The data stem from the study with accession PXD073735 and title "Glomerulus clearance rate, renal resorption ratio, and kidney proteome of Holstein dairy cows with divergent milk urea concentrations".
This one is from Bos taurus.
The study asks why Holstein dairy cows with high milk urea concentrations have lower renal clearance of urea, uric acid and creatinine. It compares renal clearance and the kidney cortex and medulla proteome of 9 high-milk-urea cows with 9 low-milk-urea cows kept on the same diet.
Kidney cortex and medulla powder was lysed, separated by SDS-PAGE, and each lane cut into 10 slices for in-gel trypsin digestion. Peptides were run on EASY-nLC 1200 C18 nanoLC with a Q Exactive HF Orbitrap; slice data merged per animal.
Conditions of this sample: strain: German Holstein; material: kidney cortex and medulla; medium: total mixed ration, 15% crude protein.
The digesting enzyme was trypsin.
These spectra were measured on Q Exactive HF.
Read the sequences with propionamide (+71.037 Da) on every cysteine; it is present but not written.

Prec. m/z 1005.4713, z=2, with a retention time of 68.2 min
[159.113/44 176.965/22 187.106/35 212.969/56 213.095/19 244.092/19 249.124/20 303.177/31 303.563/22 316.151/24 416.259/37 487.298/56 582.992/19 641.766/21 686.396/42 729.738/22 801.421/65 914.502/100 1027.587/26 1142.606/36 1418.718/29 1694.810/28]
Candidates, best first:
- SVEFEEM[Oxidation]DILDQAALQR: very likely
Modifications: oxidation on M7
Theoretical neutral mass: 2008.9412 Da
Mass error: -6.5 ppm
Share of listed intensity explained: 74%
Protein match: UDP-glucose 4-epimerase (GALE, Q3T105)
Precursor neutral mass: 2008.928 Da
Order not shown by the fragments: S1-V2, F4-E5, E6-M7, Q12-A13, Q16-R17
Fragment annotation: {"y2": 303.177, "y3": 416.259, "y4": 487.298, "y6": 686.396, "y7": 801.421, "y8": 914.502, "y9": 1027.587, "y10": 1142.606, "y12": 1418.718, "y14": 1694.810, "b2": 187.106, "b3": 316.151, "a2": 159.113, "internal-DQ": 244.092}